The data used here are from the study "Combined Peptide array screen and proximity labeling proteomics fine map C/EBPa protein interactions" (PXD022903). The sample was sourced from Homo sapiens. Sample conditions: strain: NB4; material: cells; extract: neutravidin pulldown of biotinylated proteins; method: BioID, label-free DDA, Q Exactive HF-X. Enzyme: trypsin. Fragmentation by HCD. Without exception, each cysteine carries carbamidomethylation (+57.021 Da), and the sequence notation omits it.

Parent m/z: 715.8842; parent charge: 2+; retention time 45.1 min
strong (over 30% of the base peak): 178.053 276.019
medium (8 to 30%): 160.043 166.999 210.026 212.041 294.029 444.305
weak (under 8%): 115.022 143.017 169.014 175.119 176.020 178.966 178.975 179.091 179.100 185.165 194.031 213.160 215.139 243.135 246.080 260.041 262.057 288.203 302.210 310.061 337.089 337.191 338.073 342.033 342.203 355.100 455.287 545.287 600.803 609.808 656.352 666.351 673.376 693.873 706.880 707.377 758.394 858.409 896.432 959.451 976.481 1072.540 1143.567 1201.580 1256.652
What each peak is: 175.119 = y1 | 288.203 = y2 | 444.305 = y3 | 673.376 = y5 | 976.481 = y8 | 545.287 = y9 2+ | 609.808 = y10 2+ | 666.351 = y11 2+ | 213.160 = b2 | 342.203 = b3 | 455.287 = b4 | 758.394 = b7 | 1143.567 = b10 | 1256.652 = b11 | 656.352 = y5-NH3 | 858.409 = y7-NH3 | 959.451 = y8-NH3 | 1072.540 = y9-NH3 | 1201.580 = y10-NH3 | 600.803 = y10-H2O 2+ | 185.165 = a2 | 706.880 = p-H2O 2+ | 707.377 = p-NH3 2+
Suggested sequence: VLELTSDNDRLR 99%
Calculated mass: 1429.7525 Da | Error: +0.9 ppm | Bonds covered: 8 of 11 | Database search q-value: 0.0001 | Neutral mass: 1429.754 Da | Residues the ladder does not order: T5-D7, N8-D9